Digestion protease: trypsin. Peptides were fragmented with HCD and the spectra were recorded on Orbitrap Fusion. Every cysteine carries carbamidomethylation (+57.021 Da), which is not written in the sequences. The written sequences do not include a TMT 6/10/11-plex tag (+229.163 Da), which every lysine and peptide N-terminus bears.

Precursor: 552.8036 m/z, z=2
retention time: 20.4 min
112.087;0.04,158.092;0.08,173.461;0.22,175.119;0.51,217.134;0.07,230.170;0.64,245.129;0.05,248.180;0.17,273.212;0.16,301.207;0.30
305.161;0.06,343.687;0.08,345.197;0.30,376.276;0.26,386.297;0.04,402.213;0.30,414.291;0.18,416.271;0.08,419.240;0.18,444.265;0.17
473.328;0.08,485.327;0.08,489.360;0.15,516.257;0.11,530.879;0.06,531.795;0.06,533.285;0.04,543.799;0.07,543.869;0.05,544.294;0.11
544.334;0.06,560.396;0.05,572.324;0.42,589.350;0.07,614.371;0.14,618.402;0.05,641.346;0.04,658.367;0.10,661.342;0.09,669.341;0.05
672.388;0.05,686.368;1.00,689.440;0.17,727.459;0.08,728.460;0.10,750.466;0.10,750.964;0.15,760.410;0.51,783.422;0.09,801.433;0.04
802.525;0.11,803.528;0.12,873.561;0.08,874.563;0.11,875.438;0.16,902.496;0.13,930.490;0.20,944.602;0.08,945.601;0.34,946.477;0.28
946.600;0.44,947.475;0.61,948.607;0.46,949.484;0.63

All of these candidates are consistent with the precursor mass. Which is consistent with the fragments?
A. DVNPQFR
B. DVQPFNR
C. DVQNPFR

Select C (DVQNPFR).

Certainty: 99%
Fragment matches:
imm R-NH3	112.09
y1-NH3	158.09
y1	175.12
cleaved tag	230.17
y2-NH3	305.16
b1	345.20
y3-NH3	402.21
a2	416.27
y3	419.24
b2	444.27
y4-NH3	516.26
y4	533.29
precursor-H2O^2+	543.80
precursor-NH3^2+	544.29
a3	544.33
b3	572.32
y5	661.34
b4-NH3	669.34
b4	686.37
y6	760.41
b5	783.42
a6	902.50
b6	930.49